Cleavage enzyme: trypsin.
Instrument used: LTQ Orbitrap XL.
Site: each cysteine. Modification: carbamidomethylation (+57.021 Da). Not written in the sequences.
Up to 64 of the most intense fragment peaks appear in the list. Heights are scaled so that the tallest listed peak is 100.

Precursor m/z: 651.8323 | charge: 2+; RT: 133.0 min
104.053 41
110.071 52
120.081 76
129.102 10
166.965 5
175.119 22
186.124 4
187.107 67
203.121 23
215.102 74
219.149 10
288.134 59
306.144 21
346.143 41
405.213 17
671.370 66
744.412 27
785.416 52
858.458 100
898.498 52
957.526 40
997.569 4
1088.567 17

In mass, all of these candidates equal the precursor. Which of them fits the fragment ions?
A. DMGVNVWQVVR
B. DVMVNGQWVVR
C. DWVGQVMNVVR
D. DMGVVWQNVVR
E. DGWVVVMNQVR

Chosen: B (DVMVNGQWVVR). b and y ions matched: 1 for A, 7 for B, 1 for C, 1 for D and 1 for E.

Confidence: secure, 99%
Fragment ions:
ion	m/z
y1 +R	175.119
y6	744.412
y7 +N	858.458
y8 +V	957.526
y9 +M	1088.567
b2 +DV	215.102
b3 +M	346.143
a2	187.107
imm(M)	104.053